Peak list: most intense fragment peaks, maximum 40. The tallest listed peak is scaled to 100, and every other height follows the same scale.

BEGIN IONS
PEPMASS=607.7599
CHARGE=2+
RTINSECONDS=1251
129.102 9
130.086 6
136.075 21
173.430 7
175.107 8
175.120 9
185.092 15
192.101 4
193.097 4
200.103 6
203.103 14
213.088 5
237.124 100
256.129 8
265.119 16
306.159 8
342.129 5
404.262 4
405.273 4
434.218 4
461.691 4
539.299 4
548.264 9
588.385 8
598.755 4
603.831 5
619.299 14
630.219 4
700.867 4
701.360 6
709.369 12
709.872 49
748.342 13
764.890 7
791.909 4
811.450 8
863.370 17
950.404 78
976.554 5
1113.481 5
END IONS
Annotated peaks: 175.120 = y1 | 306.159 = y2 | 434.218 = y3 | 548.264 = y4 | 619.299 = y5 | 748.342 = y6 | 863.370 = y7 | 950.404 = y8 | 1113.481 = y9 | 265.119 = b2 | 237.124 = a2 | 598.755 = precursor-H2O^2 | 136.075 = immonium Y
Best hit: TYSDEANQMR
Estimated confidence: 99%
Alternatives: none close
Chemical formula: C48H75N15O20S
Calculated mass: 1213.5034 Da
Precursor error: +1.6 ppm
Intensity explained: 58%
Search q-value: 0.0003
Protein match: Rab11 family-interacting protein 5 (RAB11FIP5, Q9BXF6)
Residues: 305-314
Neutral mass: 1213.505 Da
Residues the ladder does not order: none

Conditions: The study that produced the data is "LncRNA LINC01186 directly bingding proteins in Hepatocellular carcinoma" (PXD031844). Biological source: Homo sapiens. Sample conditions: strain: HepG2; material: cell lysate; extract: RNA pulldown, in-gel tryptic digest. The proteins were cleaved with trypsin. The peptide ions were fragmented by HCD; the mass spectrometer was Orbitrap Fusion.